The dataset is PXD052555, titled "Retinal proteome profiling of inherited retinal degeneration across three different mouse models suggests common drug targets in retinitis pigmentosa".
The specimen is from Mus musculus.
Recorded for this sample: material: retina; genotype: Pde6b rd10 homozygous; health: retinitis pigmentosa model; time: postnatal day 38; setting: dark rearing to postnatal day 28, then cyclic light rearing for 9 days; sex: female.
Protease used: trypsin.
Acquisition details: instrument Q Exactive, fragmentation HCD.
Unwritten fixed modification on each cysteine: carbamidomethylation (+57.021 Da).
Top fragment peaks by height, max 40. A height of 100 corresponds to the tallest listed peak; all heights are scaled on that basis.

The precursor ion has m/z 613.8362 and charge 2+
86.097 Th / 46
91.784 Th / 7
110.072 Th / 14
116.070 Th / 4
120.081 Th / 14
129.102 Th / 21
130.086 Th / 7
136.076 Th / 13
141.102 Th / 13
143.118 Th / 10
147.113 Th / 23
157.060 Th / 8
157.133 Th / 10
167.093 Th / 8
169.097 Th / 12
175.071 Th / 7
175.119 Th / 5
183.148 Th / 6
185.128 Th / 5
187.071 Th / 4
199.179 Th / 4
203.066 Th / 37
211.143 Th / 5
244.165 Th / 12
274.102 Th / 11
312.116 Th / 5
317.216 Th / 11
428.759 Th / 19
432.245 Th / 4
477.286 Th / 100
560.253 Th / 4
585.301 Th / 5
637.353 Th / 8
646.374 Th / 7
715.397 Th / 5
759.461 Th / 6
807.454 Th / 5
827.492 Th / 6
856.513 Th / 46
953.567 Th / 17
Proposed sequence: SDAPPLTLDGIK
Estimated confidence: firm
Formula: C54H91N13O19 | Calculated monoisotopic mass: 1225.6554 Da | Precursor error: +2.0 ppm | Explained intensity: 74% | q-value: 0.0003 | Protein: Acyl carrier protein, mitochondrial (Ndufab1, Q9CR21) | Termini: one end was not made by the enzyme | Order not fixed by the main ion series: S1-D2, T7-L8, G10-I11
Fragment ions:
- 477.29: y9 2+
- 86.10: imm(L/I)
- 856.51: y8
- 203.07: b2
- 147.11: y1
- 129.10: y1-H2O
- 428.76: y8 2+
- 953.57: y9
- 141.10: int(AP-CO)
- 169.10: int(AP)
- 274.10: b3
- 317.22: y3
- 637.35: int(PPLTLD)
- 130.09: y1-NH3
- 646.37: y6
- 175.07: a2
- 759.46: y7
- 183.15: int(PL-CO)
- 211.14: int(PL)
- 432.25: y4
- 187.07: int(DA)